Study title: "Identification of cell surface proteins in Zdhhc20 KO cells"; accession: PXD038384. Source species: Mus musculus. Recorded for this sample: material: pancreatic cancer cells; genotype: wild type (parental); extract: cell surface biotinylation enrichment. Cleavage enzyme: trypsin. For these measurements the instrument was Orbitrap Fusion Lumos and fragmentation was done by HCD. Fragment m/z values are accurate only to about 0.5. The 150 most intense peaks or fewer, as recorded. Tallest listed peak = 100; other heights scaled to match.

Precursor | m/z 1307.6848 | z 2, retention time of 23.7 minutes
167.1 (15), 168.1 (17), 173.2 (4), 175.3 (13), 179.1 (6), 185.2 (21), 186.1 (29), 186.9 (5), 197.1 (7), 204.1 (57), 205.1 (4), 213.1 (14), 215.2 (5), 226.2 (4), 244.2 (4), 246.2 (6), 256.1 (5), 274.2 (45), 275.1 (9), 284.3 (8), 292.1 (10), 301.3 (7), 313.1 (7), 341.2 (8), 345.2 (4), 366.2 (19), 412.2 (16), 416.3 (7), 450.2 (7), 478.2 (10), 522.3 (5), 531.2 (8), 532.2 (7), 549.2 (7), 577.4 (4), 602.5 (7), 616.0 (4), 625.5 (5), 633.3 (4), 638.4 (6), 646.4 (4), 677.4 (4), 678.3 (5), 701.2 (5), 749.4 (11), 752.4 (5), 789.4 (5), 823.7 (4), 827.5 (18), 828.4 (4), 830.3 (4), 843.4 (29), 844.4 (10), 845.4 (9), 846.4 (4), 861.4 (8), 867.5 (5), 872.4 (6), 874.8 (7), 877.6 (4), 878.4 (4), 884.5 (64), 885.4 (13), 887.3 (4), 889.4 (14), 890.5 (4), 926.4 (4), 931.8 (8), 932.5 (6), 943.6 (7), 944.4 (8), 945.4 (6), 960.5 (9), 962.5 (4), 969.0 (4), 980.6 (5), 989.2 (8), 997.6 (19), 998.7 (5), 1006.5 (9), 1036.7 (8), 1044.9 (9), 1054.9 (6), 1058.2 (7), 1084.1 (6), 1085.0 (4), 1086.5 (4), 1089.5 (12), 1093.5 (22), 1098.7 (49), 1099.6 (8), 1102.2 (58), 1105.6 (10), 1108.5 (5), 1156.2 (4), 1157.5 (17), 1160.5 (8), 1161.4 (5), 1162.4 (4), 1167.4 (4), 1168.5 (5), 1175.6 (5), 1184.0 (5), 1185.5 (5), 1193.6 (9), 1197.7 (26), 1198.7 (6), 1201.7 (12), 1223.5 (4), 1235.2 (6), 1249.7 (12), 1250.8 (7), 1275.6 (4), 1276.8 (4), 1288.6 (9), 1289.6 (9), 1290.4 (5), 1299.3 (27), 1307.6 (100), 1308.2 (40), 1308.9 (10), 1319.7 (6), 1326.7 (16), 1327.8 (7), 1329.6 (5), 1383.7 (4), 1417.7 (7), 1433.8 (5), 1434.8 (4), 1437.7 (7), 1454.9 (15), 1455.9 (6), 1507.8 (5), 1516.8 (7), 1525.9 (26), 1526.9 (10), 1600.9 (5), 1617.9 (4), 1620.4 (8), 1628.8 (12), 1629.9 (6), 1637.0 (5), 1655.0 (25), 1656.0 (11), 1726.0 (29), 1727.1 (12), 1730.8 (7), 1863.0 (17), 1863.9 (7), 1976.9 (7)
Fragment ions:
884.5  y9
1102.2  y21(2+)
1098.7  y11
1726.0  y17
1197.7  y12
1525.9  y15
1655.0  y16
185.2  a2
997.6  y10
827.5  y8
1863.0  y18
1326.7  y13
412.2  b4
1454.9  y14
213.1  b2
889.4  b8
885.4  y9 iso1
175.3  y1
1727.1  y17 iso1
1089.5  b10
1201.7  y23(2+)
1656.0  y16 iso1
1526.9  y15 iso1
1288.6  b12
1289.6  b12 iso1
960.5  b9
1099.6  y11 iso1
284.3  b3
1160.5  b11
989.2  y19(2+)
861.4  a8
1417.7  b13
1730.8  b16
416.3  y4
1327.8  y13 iso1
1976.9  y19
1863.9  y18 iso1
602.5  y6
1516.8  b14
872.4  b8-NH3
246.2  y2
1455.9  y14 iso1
932.5  a9
638.4  b6
1198.7  y12 iso1
998.7  y10 iso1
1161.4  b11 iso1
867.5  y9-NH3
980.6  y10-NH3
256.1  a3
752.4  b7
1507.8  y15-H2O
890.5  b8 iso1
828.4  y8 iso1
345.2  y3
1617.9  b15
First choice: VIAQPENHAEAQEVTIGPQSVAVAR
Assignment confidence: 99%
Chemical formula: C112H184N34O38; Monoisotopic mass: 2613.3511 Da; Precursor mass error: +1.5 ppm; Explained intensity: 44%; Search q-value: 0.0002; From protein: Nectin-2 (Nectin2, P32507); Location: 149-173; Observed mass: 2613.355 Da